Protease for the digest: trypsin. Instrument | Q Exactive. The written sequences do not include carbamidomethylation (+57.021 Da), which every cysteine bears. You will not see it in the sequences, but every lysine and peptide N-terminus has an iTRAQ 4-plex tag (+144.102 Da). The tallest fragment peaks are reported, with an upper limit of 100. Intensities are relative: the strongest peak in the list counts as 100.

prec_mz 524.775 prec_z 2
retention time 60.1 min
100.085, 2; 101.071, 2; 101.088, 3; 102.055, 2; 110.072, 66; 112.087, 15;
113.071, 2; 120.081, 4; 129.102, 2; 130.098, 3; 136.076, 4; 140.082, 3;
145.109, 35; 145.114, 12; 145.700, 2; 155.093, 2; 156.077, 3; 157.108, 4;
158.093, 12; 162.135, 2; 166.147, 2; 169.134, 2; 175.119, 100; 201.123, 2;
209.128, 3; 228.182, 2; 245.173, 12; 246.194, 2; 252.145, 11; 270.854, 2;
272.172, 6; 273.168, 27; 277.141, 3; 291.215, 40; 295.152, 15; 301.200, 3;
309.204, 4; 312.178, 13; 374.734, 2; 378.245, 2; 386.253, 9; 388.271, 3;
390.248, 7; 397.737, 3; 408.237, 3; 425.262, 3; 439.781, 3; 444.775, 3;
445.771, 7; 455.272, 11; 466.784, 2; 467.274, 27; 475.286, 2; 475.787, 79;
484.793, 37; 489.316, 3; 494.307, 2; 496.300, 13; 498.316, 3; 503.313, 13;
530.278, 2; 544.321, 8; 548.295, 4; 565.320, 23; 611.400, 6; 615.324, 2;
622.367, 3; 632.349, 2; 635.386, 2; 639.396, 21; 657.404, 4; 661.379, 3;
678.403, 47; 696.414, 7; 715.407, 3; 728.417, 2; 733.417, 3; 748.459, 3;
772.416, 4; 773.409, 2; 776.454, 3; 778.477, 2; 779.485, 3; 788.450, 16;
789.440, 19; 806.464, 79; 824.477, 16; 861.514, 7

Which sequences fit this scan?
- QLS(+79.97)ALHR, confident, 99%

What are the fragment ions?
y1 = 175.12; parent-H3PO4 2+ = 475.79; imm(H) = 110.07; y6-H3PO4 = 678.40; tag ion = 145.11; b1 = 273.17; y5-H3PO4 = 565.32; b5-H3PO4 = 639.40; imm(R-NH3) = 112.09; y2-NH3 = 295.15; y2 = 312.18; y4 = 496.30; a1 = 245.17; y1-NH3 = 158.09; b3-H3PO4 = 455.27; b2 = 386.25; y1-H2O = 157.11; b6-H3PO4 = 776.45; y3 = 425.26; y3-NH3 = 408.24; imm(Q) = 101.07